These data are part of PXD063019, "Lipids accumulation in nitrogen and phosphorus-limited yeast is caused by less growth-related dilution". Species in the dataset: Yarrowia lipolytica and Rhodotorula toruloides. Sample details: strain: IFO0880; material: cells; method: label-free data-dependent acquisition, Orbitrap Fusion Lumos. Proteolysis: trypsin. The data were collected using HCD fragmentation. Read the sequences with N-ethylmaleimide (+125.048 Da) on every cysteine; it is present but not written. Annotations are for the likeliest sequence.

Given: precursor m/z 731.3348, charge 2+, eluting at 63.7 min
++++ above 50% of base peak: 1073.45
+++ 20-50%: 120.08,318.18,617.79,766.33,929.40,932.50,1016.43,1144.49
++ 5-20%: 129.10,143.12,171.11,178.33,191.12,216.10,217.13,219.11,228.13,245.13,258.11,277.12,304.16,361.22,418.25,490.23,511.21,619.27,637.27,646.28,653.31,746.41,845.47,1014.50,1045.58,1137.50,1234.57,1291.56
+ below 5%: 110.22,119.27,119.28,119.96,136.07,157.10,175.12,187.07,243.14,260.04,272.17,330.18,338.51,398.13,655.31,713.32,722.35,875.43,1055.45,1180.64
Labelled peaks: F immonium 120.08, Y immonium 136.07, a2 143.12, b2 171.11, y1 175.12, int. EG 187.07, int. FA-CO 191.12, int. AGS 216.10, int. FA 219.11, int. FE 277.12, y2 304.16, b3 318.18, y4 490.23, y5 619.27, y11-H2O++ 637.27, y11++ 646.28, y6 766.33, y7 929.40, y8 1016.43, y9-H2O 1055.45, y9 1073.45, y10 1144.49, y11 1291.56
Suggested sequence: GLFAGSYFEGEER (confidence 0.99)
Intensity explained: 65%